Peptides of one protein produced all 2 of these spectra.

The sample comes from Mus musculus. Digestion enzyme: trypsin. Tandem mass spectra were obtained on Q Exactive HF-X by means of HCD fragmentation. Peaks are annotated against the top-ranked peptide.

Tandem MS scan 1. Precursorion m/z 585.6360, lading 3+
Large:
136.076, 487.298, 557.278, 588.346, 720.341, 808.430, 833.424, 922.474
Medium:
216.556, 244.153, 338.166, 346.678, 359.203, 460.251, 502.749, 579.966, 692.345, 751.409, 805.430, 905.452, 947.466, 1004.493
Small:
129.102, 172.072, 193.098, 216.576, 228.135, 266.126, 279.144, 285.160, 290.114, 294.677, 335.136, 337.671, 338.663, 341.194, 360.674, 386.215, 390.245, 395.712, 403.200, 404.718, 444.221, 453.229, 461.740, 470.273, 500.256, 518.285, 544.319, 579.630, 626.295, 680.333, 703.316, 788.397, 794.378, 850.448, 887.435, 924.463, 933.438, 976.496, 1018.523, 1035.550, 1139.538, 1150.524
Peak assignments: y3 390.245, y4 487.298, y4^2 244.153, y5 588.346, y5^2 294.677, y6 751.409, y7 808.430, y7^2 404.718, y8 922.474, y8^2 461.740, y9 1035.550, y9^2 518.285, b3 386.215, b4 500.256, b5 557.278, b5^2 279.144, b6 720.341, b6^2 360.674, b7 833.424, b8 947.466, b9 1004.493, b9^2 502.749, y1-18 129.102, y4-17 470.273, y7-18^2 395.712, y8-17 905.452, y8-17^2 453.229, y9-17 1018.523, b6-17 703.316, b10-17 1150.524, b11-17^2 626.295, a6 692.345, a7 805.430, a9 976.496, parent-18^3 579.630, parent-17^3 579.966, internal NG 172.072, internal LN 228.135, internal NGY 335.136, internal PSR 341.194, Y immonium 136.076
Peptide matches:
- RQTNGYLNGYTPSRK, probability 99%

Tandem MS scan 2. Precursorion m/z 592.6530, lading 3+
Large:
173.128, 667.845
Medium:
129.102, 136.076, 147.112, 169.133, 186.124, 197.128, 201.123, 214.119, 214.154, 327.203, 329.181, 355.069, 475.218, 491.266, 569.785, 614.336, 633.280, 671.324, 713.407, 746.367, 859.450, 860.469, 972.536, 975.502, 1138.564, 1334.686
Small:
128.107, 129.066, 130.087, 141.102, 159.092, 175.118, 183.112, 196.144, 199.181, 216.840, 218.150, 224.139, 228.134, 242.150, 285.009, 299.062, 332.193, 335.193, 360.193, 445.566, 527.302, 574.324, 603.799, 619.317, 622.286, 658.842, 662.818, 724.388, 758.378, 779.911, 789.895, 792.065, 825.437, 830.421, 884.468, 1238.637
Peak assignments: y1 147.112, y4 527.302, y5 614.336, y6 713.407, y7 860.469, y8 975.502, y9 1138.564, y9^2 569.785, y10^2 619.317, y11 1334.686, y11^2 667.845, y12^2 724.388, b2 201.123, b3 329.181, y1-18 129.102, y1-17 130.087, y11-18^2 658.842, b2-18 183.112, a2 173.128, internal PV-28 169.133, internal PV 197.128, internal QI-28 214.154, internal VQ 228.134, internal QI 242.150, internal PVY 360.193, internal PVYD 475.218, internal PVYDF 622.286, Y immonium 136.076
Peptide matches:
- TVQIPVYDFVSHSRK, probability 99%

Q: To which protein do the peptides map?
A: Uridine-cytidine kinase 2 (Uck2, Q99PM9).

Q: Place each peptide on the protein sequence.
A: TVQIPVYDFVSHSRK (106-120), RQTNGYLNGYTPSRK (236-250).

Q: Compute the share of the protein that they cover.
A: 11%, that is 30 of 261 residues.